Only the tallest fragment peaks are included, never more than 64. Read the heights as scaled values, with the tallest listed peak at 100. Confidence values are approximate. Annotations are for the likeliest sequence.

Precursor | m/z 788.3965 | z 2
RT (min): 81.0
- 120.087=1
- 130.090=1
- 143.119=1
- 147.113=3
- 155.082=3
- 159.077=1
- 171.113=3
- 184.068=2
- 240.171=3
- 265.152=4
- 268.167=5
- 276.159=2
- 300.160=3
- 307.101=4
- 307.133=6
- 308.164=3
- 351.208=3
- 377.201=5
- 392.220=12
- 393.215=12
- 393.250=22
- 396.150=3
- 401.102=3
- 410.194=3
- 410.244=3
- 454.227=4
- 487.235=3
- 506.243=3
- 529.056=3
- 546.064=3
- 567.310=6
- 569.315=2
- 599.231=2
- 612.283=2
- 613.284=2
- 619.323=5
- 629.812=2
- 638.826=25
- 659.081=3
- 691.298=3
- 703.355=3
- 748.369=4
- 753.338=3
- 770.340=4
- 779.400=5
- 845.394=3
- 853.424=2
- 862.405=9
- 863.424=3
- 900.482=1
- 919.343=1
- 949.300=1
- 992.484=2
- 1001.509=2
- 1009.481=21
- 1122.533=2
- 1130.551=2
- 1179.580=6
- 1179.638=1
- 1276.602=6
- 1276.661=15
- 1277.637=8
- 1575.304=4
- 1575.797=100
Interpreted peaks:
| m/z | ion |
|---|---|
| 143.12 | a2 |
| 147.11 | y1 |
| 171.11 | b2 |
| 268.17 | internal PGI |
| 276.16 | y2 |
| 300.16 | b3 |
| 377.20 | y3 |
| 454.23 | b5 |
| 506.24 | y4 |
| 567.31 | b6 |
| 619.32 | y5 |
| 629.81 | y11-H2O++ |
| 638.83 | y11++ |
| 703.36 | y12++ |
| 748.37 | y6 |
| 779.40 | prec-H2O++ |
| 845.39 | y7-NH3 |
| 862.41 | y7 |
| 1009.48 | y8 |
| 1179.58 | y10 |
| 1276.66 | y11 |
First choice: IGEPGIFNELETEK (confidence 0.99)
Modified residues: none; Theoretical neutral mass: 1574.7828 Da; Error: -2.8 ppm; Explained intensity: 34%; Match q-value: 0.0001; Observed mass: 1574.778 Da; Stretches of unproven order: I1-G2

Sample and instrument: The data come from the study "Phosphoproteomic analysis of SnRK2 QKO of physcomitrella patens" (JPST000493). Digestion of the proteins employed trypsin. The measurements were made on TripleTOF 5600.